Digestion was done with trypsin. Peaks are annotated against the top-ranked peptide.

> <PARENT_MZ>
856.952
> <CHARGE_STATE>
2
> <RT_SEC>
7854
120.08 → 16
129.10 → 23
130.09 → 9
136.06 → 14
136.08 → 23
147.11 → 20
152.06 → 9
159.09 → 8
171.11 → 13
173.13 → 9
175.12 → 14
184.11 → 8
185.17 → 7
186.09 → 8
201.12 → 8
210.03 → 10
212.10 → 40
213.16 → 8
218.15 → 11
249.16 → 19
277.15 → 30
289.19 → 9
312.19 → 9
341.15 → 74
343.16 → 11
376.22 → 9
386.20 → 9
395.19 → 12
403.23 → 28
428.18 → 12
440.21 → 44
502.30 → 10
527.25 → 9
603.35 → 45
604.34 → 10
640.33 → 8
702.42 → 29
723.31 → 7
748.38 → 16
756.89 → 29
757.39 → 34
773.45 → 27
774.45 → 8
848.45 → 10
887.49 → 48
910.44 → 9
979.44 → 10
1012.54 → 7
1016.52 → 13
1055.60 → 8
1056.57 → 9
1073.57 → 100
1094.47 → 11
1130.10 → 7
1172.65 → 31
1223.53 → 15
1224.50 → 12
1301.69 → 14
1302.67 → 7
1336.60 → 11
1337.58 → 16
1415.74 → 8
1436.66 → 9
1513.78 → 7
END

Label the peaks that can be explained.
147.11 [y1 +K] | 218.15 [y2 +A] | 289.19 [y3 +A] | 403.23 [y4 +N] | 502.30 [y5 +V] | 603.35 [y6 +T] | 702.42 [y7 +V] | 773.45 [y8 +A] | 887.49 [y9 +N] | 1073.57 [y10 +W] | 1172.65 [y11 +V] | 1301.69 [y12 +E] | 1415.74 [y13 +N] | 756.89 [y14++ +P] | 201.12 [b2 +LS] | 640.33 [b6] | 129.10 [y1-H2O] | 130.09 [y1-NH3] | 386.20 [y4-NH3] | 748.38 [y14-NH3++] | 395.19 [b4-NH3] | 173.13 [a2] | 848.45 [prec-NH3++] | 171.11 [int AV] | 184.11 [int PN-CO] | 186.09 [int NA] | 212.10 [int PN] | 341.15 [int PNE] | 343.16 [int NEV] | 428.18 [int SPNE] | 440.21 [int PNEV] | 159.09 [immonium W] | 757.39 [y14++ M+1]

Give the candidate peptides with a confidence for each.
LSPNEVWNAVTVNAAK - 0.99

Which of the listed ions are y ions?
y1, y2, y3, y4, y5, y6, y7, y8, y9, y10, y11, y12, y13 and y14.